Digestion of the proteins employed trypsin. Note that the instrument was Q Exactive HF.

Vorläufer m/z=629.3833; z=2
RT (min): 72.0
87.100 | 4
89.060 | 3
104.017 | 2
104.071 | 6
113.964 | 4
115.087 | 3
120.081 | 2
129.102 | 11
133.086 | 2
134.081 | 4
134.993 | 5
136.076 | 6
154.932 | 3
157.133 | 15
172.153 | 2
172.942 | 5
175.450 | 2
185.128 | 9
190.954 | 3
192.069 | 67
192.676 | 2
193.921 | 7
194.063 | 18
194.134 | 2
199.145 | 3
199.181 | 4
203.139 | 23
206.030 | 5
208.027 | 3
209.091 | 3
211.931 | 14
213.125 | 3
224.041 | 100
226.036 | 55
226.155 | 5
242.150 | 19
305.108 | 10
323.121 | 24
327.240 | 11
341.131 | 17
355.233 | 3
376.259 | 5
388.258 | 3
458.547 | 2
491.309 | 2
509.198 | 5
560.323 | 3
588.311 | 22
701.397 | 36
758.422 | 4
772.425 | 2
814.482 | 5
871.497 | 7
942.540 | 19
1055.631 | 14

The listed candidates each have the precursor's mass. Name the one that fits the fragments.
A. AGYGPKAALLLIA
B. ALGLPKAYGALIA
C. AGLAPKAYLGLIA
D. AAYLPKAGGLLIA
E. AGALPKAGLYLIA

B (ALGLPKAYGALIA).

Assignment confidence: very strong, 99%
Peaks accounted for: y2+ (203.139); b2+ (185.128); b3+ (242.150); b4+ (355.233); b8+ (814.482); b9+ (871.497); b10+ (942.540); b11+ (1055.631); a2+ (157.133); a4+ (327.240); imm(Y) (136.076)